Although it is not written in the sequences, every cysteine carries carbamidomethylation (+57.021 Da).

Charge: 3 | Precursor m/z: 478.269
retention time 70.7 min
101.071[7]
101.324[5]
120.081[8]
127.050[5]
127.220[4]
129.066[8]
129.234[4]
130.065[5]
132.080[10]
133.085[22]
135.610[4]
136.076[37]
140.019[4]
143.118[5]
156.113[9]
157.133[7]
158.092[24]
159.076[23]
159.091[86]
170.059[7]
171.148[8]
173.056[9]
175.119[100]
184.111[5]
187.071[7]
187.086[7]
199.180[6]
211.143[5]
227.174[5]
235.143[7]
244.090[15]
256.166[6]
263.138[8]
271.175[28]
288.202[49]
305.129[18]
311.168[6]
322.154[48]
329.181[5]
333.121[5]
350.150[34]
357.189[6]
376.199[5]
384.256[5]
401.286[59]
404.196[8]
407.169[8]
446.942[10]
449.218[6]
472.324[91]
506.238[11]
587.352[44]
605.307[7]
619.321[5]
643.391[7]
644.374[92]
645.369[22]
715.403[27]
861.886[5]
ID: WYVVGLAGN(deam)AILR [0.99]
PTMs: deamidation on N9; Elemental formula: C68H105N17O17; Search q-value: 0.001; From protein: Neutrophil gelatinase-associated lipocalin (LCN2, P80188); Species: Homo sapiens; Precursor neutral mass: 1431.785 Da; Stretches of unproven order: W1-Y2, V4-G5
Peak assignments:
101.07 internal AG-CO
129.07 internal AG
136.08 imm. Y
158.09 y1-NH3
159.08 internal N(deam)A-CO
159.09 imm. W
173.06 internal GN(deam)
175.12 y1
187.07 internal N(deam)A
199.18 internal IL-CO
227.17 internal IL
235.14 internal YV-CO
256.17 internal VVG
263.14 internal YV
271.18 y2-NH3
288.20 y2
322.15 a2
350.15 b2
384.26 y3-NH3
401.29 y3
449.22 b3
472.32 y4
587.35 y5
605.31 b5
644.37 y6
715.40 y7

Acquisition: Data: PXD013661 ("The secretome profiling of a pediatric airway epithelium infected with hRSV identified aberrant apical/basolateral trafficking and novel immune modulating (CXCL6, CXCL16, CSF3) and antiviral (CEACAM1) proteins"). The biological material was derived from Homo sapiens. Conditions of this sample: material: well-differentiated pediatric bronchial epithelial cell culture secretome; time: 96 hours post-infection. Digestion enzyme: trypsin. The fragmentation method was HCD, and the measurements were made on Q Exactive.